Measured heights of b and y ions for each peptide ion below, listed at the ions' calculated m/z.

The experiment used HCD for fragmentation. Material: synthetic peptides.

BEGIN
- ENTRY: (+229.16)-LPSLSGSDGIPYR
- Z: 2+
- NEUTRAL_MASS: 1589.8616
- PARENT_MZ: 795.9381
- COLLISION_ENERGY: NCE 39
175.119 0.200 = y1
338.182 0.010 = y2
343.254 0.850 = b1
435.235 0.240 = y3
440.307 0.020 = b2
527.339 0.080 = b3
548.319 0.020 = y4
605.341 1.000 = y5
624.815 0.030 = y12++
640.423 0.060 = b4
720.367 0.030 = y6
727.455 0.040 = b5
784.477 0.030 = b6
807.400 0.020 = y7
864.421 0.050 = y8
951.453 0.120 = y9
986.536 0.150 = b8
1043.557 0.150 = b9
1064.537 0.060 = y10
1151.569 0.080 = y11
1156.641 0.060 = b10
1248.622 0.830 = y12
1416.757 0.030 = b12
END

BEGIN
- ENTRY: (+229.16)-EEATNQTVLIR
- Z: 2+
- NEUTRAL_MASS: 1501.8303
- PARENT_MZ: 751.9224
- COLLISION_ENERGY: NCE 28
175.119 1.000 = y1
288.203 0.090 = y2
359.213 0.670 = b1
401.287 0.150 = y3
488.255 0.700 = b2
500.355 0.070 = y4
559.292 0.320 = b3
601.403 0.060 = y5
660.340 0.210 = b4
774.383 0.140 = b5
843.505 0.120 = y7
902.442 0.160 = b6
944.552 0.170 = y8
1003.489 0.140 = b7
1015.589 0.310 = y9
1102.558 0.260 = b8
1144.632 0.270 = y10
1215.642 0.230 = b9
1328.726 0.210 = b10
END

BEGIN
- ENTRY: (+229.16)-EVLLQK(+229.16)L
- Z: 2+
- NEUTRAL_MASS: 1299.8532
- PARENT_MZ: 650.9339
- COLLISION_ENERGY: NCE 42
132.102 0.040 = y1
359.213 1.000 = b1
458.281 0.780 = b2
489.360 0.310 = y2
571.365 0.880 = b3
585.387 0.090 = b6++
617.418 0.380 = y3
684.449 0.430 = b4
730.502 0.310 = y4
812.508 0.290 = b5
843.586 0.240 = y5
942.655 0.110 = y6
END